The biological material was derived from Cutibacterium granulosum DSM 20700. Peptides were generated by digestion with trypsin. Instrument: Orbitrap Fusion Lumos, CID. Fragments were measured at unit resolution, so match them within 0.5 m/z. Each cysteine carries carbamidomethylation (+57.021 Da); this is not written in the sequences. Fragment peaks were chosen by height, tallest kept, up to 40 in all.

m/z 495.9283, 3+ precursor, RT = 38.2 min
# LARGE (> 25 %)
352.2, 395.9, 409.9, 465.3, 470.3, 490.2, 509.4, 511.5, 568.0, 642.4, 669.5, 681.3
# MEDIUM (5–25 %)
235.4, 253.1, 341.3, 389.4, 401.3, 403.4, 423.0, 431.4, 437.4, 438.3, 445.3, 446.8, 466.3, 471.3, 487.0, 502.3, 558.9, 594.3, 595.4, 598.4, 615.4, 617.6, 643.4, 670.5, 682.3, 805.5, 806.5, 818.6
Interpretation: VREASVYSEIVPH
Estimated probability: 99%
PTMs: none; Molecular formula: C66H104N18O21; Precursor mass error: +0.5 ppm; Bonds covered: 6 of 12; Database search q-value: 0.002; From protein: GMP synthase [glutamine-hydrolyzing] (guaA, U1GDI8); Protein positions: 25-37
What each peak is: {"253.1": "y_2", "352.2": "y_3", "465.3": "y_4", "594.3": "y_5", "681.3": "y_6", "341.3": "y_6²⁺", "423.0": "y_7²⁺", "642.4": "b_6", "805.5": "b_7", "403.4": "b_7²⁺", "446.8": "b_8²⁺", "511.5": "b_9²⁺", "568.0": "b_10²⁺", "617.6": "b_11²⁺", "502.3": "b_9-H2O²⁺", "558.9": "b_10-H2O²⁺", "490.2": "precursor-H2O³⁺", "466.3": "y_4 M+1", "595.4": "y_5 M+1", "643.4": "b_6 M+1", "682.3": "y_6 M+1", "806.5": "b_7 M+1"}